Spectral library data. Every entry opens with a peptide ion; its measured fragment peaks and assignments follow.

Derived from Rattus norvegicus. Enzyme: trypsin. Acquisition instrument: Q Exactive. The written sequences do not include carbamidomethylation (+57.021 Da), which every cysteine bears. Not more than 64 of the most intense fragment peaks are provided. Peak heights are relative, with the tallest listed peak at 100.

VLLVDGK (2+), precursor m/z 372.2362
picco 120.08: 4
picco 129.10: 20 (y(1)-H2O)
picco 130.09: 6 (y(1)-NH3)
picco 136.08: 2
picco 147.11: 11 (y(1))
picco 173.13: 5
picco 185.17: 100 (a(2))
picco 186.12: 8 (y(2)-H2O)
picco 197.13: 3
picco 199.18: 11 (internal-LL-CO)
picco 204.14: 62 (y(2))
picco 213.16: 34 (b(2))
picco 227.17: 10 (internal-LL)
picco 233.10: 3
picco 244.16: 3
picco 283.14: 3
picco 286.01: 5
picco 301.15: 10 (y(3)-H2O)
picco 319.16: 75 (y(3))
picco 326.24: 3 (b(3))
picco 328.19: 5 (internal-LVD)
picco 356.07: 4
picco 400.22: 6 (y(4)-H2O)
picco 418.23: 34 (y(4))
picco 513.30: 3 (y(5)-H2O)
picco 531.31: 67 (y(5))
picco 613.37: 3
picco 644.40: 23 (y(6))
Confidence: near certain

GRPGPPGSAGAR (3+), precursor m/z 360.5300
picco 120.08: 11
picco 129.10: 24
picco 147.11: 8
picco 155.08: 13 (internal-PG)
picco 158.09: 13 (y(1)-NH3)
picco 159.08: 9 (internal-SA)
picco 169.10: 7
picco 175.12: 41 (y(1))
picco 187.07: 4
picco 197.10: 13 (b(2)-NH3)
picco 214.13: 11 (b(2))
picco 229.13: 6 (y(2)-NH3)
picco 233.13: 14 (b(5) 2+)
picco 286.15: 7 (y(3)-NH3)
picco 303.18: 20 (y(3))
picco 311.18: 7 (b(3))
picco 340.21: 8
picco 368.20: 100 (b(4))
picco 374.21: 13 (y(4))
picco 386.22: 34
picco 461.25: 20 (y(5))
picco 465.26: 8 (b(5))
picco 500.26: 7 (y(6)-H2O)
picco 518.27: 35 (y(6))
picco 519.28: 7
picco 532.30: 7
picco 533.28: 15
picco 590.30: 81
picco 597.31: 10 (y(7)-H2O)
picco 615.32: 39 (y(7))
picco 620.27: 7
Confidence: very likely

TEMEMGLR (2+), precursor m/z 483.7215
picco 120.08: 30
picco 129.10: 27
picco 136.07: 25
picco 140.07: 24
picco 147.11: 10
picco 158.09: 8 (y(1)-NH3)
picco 159.08: 7
picco 167.08: 8
picco 168.07: 14
picco 169.10: 11
picco 175.12: 28 (y(1))
picco 185.09: 19
picco 187.11: 18
picco 203.10: 89 (a(2))
picco 215.10: 14
picco 231.10: 51 (b(2))
picco 233.09: 10 (internal-EM-CO)
picco 245.09: 12
picco 261.09: 13 (internal-EM)
picco 262.12: 8
picco 276.16: 6
picco 288.20: 9 (y(2))
picco 294.15: 6 (y(5)-H2O 2+)
picco 303.17: 6
picco 327.20: 27
picco 345.22: 20 (y(3))
picco 391.20: 57
picco 398.24: 8
picco 476.27: 42 (y(4))
picco 587.29: 9 (y(5)-H2O)
picco 605.30: 43 (y(5))
picco 639.36: 11
picco 687.38: 10
picco 691.30: 7
picco 736.35: 100 (y(6))
picco 802.41: 7
picco 865.39: 12 (y(7))
picco 866.40: 10
Confidence: near certain

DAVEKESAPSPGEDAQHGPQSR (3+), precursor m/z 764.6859
picco 129.10: 45
picco 159.08: 17 (a(2))
picco 175.12: 36 (y(1))
picco 187.07: 49 (b(2))
picco 240.13: 48
picco 258.14: 27 (a(3))
picco 262.15: 12 (y(2))
picco 286.14: 51 (b(3))
picco 341.18: 13 (y(6) 2+)
picco 399.15: 18
picco 415.18: 19 (b(4))
picco 416.22: 15 (internal-KESA)
picco 487.26: 25 (y(4))
picco 504.29: 22
picco 522.30: 17
picco 544.28: 100 (y(5))
picco 639.80: 49 (y(12) 2+)
picco 640.29: 35 (b(13)-H2O 2+)
picco 672.31: 19 (b(6))
picco 681.35: 56 (y(6))
picco 731.84: 25 (y(14) 2+)
picco 732.33: 31
picco 809.41: 13 (y(7))
picco 812.36: 15
picco 830.39: 25 (b(8))
picco 880.44: 22 (y(8))
picco 940.42: 9
picco 995.48: 16 (y(9))
picco 996.46: 13 (b(10)-H2O)
picco 1014.46: 14 (b(10))
picco 1181.54: 16 (y(11))
picco 1278.59: 30 (y(12))
picco 1463.66: 11
Confidence: near certain

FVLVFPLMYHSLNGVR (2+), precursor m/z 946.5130
picco 120.08: 40 (F immonium)
picco 129.10: 8
picco 136.07: 12 (Y immonium)
picco 147.11: 8
picco 175.12: 11 (y(1))
picco 183.15: 8 (internal-PL-CO)
picco 185.16: 14 (internal-VL-CO)
picco 211.15: 15 (internal-PL)
picco 213.16: 19 (internal-VL)
picco 219.15: 48 (a(2))
picco 245.13: 7 (internal-FP)
picco 247.14: 100 (b(2))
picco 295.14: 9
picco 315.21: 9
picco 360.23: 85 (b(3))
picco 394.21: 15
picco 431.30: 12 (a(4))
picco 459.30: 16 (b(4))
picco 507.30: 8
picco 643.84: 10 (y(11) 2+)
picco 644.34: 11 (y(11) 2+ iso1)
picco 645.37: 11 (y(6))
picco 717.37: 8 (y(12) 2+)
picco 782.43: 14 (y(7))
picco 783.44: 7
picco 1076.54: 11 (y(9))
picco 1189.63: 9 (y(10))
picco 1190.60: 6
picco 1269.67: 6
picco 1270.66: 7
picco 1286.66: 91 (y(11))
picco 1433.74: 38 (y(12))
picco 1434.72: 37
picco 1435.76: 12
picco 1533.82: 8
Confidence: near certain